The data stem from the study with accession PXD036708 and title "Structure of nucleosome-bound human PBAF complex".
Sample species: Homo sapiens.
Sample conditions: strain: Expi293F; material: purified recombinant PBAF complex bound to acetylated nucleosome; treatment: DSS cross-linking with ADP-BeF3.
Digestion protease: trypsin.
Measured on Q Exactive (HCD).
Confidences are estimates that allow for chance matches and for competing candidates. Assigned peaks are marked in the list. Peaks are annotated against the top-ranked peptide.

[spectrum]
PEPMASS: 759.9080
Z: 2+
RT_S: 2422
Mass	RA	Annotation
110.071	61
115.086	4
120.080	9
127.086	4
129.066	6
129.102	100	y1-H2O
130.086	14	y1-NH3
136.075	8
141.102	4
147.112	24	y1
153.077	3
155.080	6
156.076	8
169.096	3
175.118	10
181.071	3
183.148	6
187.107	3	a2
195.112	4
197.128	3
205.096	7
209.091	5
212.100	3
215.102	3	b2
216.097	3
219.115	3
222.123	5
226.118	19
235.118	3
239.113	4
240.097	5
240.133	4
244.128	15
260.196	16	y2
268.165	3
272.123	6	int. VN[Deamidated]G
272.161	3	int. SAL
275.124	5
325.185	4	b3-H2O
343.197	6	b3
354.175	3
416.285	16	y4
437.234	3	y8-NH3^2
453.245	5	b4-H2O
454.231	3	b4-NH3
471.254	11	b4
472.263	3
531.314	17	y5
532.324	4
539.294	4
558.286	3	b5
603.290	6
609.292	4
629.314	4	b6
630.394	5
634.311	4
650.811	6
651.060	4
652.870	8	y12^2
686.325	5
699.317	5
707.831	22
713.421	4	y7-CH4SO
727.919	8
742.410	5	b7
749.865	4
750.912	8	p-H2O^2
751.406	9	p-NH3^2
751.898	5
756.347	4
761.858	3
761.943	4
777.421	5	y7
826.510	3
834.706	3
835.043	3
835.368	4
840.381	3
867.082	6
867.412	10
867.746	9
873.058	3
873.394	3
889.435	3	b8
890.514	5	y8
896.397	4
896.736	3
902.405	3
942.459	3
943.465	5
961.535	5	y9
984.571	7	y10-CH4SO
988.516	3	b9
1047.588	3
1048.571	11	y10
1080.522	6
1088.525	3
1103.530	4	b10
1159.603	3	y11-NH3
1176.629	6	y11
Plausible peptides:
* VDKQSALM[Oxidation]VN[Deamidated]GVLK, 99%
Modified residues: oxidation on M8 and deamidation on N10 | Elemental formula: C65H115N17O22S | Calculated monoisotopic mass: 1517.8123 Da | Backbone bonds with an ion: 11 of 13 | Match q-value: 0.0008 | Protein: SWI/SNF-related matrix-associated actin-dependent regulator of chromatin subfamily A member 4 (SMARCA4, P51532) | Order not shown by the fragments: V1-D2, G11-V12